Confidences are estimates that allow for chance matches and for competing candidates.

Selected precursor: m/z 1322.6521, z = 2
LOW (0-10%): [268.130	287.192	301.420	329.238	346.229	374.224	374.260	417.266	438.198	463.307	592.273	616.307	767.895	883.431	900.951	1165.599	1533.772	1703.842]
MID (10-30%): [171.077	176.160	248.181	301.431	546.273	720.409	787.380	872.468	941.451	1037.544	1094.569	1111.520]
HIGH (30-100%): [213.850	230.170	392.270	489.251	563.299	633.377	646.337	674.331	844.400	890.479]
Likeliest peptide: unidentified
Measured neutral mass: 2643.290 Da

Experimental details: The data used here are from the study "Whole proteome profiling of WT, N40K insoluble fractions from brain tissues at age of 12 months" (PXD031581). The origin of the sample is Mus musculus. The sample: run type: fraction series; material: hippocampus; time: 12 months of age; extract: RIPA-insoluble fraction (8 M urea, 2% SDS); tmt mix: wild type and N40K transgenic; fraction: 35. Protease: trypsin. Measured on Q Exactive HF (HCD).